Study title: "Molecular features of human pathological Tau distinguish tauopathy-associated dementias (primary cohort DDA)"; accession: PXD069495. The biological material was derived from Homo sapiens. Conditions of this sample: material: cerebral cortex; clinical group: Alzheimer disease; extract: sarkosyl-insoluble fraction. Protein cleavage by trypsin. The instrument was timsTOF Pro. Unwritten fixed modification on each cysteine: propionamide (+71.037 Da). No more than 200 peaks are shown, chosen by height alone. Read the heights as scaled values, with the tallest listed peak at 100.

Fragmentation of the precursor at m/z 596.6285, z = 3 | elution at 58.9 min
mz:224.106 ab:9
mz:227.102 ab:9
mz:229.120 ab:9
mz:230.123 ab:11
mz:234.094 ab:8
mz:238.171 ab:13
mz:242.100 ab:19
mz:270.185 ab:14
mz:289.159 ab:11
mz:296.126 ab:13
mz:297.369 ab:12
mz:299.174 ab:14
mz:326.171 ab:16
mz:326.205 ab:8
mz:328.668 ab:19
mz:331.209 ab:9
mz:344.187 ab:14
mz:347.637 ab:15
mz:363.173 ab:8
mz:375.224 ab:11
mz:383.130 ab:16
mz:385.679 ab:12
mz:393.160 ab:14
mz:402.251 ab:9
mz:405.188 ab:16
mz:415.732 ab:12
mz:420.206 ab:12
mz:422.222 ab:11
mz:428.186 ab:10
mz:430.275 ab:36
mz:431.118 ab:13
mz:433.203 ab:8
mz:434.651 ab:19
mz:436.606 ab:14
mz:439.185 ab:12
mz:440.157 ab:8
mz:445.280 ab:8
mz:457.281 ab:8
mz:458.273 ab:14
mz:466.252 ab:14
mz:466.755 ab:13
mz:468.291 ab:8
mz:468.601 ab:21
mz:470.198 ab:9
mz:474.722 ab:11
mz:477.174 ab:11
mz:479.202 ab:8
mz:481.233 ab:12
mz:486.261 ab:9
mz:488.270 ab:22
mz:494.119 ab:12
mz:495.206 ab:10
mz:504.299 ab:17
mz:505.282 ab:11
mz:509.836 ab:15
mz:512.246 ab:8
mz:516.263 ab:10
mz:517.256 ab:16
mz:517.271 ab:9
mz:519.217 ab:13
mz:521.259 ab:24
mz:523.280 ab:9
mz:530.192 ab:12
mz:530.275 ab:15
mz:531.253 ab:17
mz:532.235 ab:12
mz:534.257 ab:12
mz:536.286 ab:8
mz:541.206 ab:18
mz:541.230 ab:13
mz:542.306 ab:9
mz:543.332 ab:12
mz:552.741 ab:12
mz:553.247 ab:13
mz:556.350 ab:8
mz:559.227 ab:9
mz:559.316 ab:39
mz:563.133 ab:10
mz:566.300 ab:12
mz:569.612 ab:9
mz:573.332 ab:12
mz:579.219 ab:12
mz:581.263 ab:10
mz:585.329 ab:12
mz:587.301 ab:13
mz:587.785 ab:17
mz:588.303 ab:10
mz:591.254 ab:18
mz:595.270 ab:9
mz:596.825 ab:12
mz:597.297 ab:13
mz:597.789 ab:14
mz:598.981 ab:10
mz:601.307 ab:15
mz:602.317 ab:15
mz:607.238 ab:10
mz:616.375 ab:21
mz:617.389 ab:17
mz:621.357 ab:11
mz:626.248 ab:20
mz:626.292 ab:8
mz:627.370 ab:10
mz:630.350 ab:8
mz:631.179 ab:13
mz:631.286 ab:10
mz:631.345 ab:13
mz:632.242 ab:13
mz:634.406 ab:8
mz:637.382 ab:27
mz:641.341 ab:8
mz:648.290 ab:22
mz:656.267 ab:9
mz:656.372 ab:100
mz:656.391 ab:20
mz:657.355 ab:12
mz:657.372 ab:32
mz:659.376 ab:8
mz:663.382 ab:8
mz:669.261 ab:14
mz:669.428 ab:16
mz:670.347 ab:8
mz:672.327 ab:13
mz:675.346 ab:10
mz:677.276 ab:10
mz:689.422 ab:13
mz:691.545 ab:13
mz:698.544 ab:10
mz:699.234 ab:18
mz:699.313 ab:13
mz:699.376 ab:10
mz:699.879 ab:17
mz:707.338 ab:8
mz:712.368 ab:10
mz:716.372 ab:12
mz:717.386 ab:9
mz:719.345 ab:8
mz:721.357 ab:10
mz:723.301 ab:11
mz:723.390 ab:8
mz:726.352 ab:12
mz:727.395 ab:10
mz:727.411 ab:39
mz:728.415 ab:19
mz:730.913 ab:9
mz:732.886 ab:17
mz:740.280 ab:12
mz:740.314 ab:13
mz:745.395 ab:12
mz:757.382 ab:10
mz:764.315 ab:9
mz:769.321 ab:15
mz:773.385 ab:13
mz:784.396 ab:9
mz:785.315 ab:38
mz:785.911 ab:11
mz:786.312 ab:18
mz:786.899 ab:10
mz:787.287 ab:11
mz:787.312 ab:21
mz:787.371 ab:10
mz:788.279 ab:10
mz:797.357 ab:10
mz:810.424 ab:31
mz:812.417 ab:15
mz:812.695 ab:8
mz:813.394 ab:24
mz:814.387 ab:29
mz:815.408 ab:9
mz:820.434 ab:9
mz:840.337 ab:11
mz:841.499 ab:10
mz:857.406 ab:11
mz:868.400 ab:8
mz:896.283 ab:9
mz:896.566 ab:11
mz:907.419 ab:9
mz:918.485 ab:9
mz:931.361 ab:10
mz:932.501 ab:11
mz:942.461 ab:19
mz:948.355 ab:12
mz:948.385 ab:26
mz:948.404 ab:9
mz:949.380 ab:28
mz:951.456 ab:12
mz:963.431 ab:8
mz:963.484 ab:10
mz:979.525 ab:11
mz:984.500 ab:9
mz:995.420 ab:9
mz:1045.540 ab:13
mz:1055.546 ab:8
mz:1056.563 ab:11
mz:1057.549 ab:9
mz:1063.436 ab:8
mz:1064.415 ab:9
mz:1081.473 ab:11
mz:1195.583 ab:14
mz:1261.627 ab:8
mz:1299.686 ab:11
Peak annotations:
- y_3 +VGR, 331.21
- y_4 +V, 430.28
- y_5 +E, 559.32
- y_6 +P, 656.37
- y_7 +A, 727.41
- y_14^3, 521.26
- b_2 +EP, 227.10
- b_5 +CGT, 559.23
- b_6 +P, 656.27
- b_7 +E, 785.32
- b_8 +Y, 948.39
- b_4-18, 440.16
- b_5-18, 541.21
- y_6 13C, 657.37
- y_7 13C, 728.42
- b_7 13C, 786.31
- b_8 13C, 949.38
What it could be: {"EPCGTPEYLAPEVVGR": 0.90}
PTMs: only the fixed ones
Molecular formula: C78H122N20O26S
Calculated monoisotopic mass: 1786.8560 Da
Error: +4.3 ppm
Matched intensity: 17%
Cleavages seen: 10 of 15
Protein match: CaM kinase-like vesicle-associated protein (CAMKV, Q8NCB2)
Protein positions: 179-194
Measured neutral mass: 1786.864 Da